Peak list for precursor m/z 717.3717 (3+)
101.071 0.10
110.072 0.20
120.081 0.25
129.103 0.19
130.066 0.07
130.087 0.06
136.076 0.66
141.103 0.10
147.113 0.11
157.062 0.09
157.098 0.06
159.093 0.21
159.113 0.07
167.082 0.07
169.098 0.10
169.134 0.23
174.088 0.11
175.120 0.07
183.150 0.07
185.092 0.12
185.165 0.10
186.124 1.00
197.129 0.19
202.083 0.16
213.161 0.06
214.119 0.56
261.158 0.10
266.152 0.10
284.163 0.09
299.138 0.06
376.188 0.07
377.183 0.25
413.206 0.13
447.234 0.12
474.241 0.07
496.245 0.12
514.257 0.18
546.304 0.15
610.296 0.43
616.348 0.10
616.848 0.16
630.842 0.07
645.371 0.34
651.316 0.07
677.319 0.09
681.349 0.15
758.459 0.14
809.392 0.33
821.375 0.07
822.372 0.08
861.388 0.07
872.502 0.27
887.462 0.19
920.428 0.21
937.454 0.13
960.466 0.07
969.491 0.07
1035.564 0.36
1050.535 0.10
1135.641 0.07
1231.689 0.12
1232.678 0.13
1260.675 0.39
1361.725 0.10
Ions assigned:
a2+	186.124
Y immonium	136.076
b2+	214.119
y5+	610.296
y12+	1260.675
y8+	809.392
b3+	377.183
y9-NH3+	920.428
H immonium	110.072
y17++	887.462
y1-H2O+	129.103
internal PSVE	413.206
y9+	937.454
internal PS	185.092
y1+	147.113
internal PSV-H2O	266.152
internal AP	169.098
Q immonium	101.071
y10+	1050.535
y2+	261.158
y13+	1361.725
internal AP-CO	141.103
internal PSV	284.163
y12++	630.842
y3+	376.188
internal PS-H2O	167.082
b4+	474.241
y1-NH3+	130.087
internal PS-CO	157.098
Best match: NVYPSVETPLLQGAAPHDNK
Posterior probability: 90%
Monoisotopic mass: 2149.0804 Da; Matched intensity: 57%; Protein: Protein SNA4 (SNA4, Q07549); Protein positions: 109-128; Precursor neutral mass: 2149.093 Da
Further peaks fit a co-eluting peptide: NSPVYNIVVANSR/2 at m/z 716.88, with y1+ 175.120, b2+ 202.083, b3+ 299.138, y4+ 447.234, y5+ 546.304, y6+ 645.371, y7+ 758.459, y8+ 872.502, y9+ 1035.564, y11+ 1231.689

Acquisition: The sample originates from Saccharomyces cerevisiae. Sample details: material: mitochondria; method: Orbitrap Exploris 480, DDA positive mode. Protein cleavage by trypsin.